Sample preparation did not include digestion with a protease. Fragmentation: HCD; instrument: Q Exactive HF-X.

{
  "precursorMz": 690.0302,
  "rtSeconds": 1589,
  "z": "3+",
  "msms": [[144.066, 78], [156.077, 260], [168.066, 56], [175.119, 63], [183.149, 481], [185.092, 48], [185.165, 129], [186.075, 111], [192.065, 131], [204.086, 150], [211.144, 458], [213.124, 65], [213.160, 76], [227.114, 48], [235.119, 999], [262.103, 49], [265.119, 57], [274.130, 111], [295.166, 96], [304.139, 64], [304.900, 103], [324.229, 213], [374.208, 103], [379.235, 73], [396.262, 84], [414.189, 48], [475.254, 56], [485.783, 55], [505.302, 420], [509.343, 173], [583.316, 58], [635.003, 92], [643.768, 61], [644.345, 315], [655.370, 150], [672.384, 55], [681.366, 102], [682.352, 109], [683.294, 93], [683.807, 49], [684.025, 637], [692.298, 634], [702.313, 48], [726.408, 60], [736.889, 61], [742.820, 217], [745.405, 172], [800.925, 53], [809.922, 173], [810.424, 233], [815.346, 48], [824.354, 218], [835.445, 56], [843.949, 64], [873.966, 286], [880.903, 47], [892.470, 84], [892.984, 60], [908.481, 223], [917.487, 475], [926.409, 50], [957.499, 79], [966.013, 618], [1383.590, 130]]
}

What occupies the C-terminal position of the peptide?
F, phenylalanine.

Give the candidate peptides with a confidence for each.
HPSKEQYVEQVAPPRRF
Match confidence: secure

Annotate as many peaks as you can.
b2 at 235.119, parent-H2O(3+) at 684.025, y16(2+) at 966.013, y15(2+) at 917.487, y16(3+) at 644.345, y13(2+) M+1 at 810.424, y15-H2O(2+) at 908.481, y13(2+) at 809.922, y12(2+) at 745.405, y5-NH3 at 655.370, y11(2+) at 681.366, y16-NH3(2+) at 957.499, b3-H2O at 304.139, y12-NH3(2+) at 736.889, y6-NH3 at 726.408, y8(2+) at 485.783, y13-H2O(2+) at 800.925